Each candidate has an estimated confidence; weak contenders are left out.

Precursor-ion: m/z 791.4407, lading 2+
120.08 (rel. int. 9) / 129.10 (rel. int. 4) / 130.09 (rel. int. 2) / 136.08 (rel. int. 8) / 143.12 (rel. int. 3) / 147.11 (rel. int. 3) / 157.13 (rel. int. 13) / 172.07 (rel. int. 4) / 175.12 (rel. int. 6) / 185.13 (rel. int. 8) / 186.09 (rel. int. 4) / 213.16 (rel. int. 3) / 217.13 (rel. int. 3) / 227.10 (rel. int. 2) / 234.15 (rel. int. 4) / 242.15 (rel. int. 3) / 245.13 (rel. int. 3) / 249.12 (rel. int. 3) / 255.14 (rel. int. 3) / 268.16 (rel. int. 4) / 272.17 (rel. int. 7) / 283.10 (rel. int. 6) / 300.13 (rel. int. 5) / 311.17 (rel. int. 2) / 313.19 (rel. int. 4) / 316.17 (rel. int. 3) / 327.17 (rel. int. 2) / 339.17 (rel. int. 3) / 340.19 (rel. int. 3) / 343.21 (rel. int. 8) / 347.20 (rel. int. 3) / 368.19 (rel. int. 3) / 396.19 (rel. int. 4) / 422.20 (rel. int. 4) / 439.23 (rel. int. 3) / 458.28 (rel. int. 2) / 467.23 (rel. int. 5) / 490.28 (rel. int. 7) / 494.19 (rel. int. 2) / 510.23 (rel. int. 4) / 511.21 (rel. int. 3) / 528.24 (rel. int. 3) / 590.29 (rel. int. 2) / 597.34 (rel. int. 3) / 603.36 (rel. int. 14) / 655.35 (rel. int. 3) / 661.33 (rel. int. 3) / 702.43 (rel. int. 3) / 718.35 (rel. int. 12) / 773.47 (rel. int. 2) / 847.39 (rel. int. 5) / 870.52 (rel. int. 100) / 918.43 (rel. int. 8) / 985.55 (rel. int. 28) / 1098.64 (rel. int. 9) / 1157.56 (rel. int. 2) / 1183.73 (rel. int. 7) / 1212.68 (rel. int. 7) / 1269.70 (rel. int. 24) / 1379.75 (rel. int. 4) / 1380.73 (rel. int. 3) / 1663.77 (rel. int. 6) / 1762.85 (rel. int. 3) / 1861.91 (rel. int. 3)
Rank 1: ALQGNLDPAVLFAPR (99%)
Mods: none
Formula: C72H116N20O20
Intensity explained: 68%
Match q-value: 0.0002
Organism: Streptomyces rimosus
Neutral mass: 1580.867 Da
Order not shown by the fragments: A1-L2
What each peak is:
175.12 → y1
272.17 → y2
343.21 → y3
490.28 → y4
603.36 → y5
702.43 → y6
773.47 → y7
870.52 → y8
985.55 → y9
1098.64 → y10
1212.68 → y11
1269.70 → y12
185.13 → b2
313.19 → b3
597.34 → b6
255.14 → y2-NH3
1379.75 → y13-H2O
1380.73 → y13-NH3
467.23 → b5-NH3
157.13 → a2
172.07 → int. GN
186.09 → int. QG
213.16 → int. VL
242.15 → int. LQ
268.16 → int. PAV
300.13 → int. QGN
316.17 → int. FAP
120.08 → imm(F)

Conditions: The sample under study is from Streptomyces rimosus subsp. rimosus. Sample conditions: material: cells. enzyme=trypsin. Analysis was carried out on Q Exactive HF. Where isotope peaks gave a fragment's charge, it was converted to its singly charged m/z.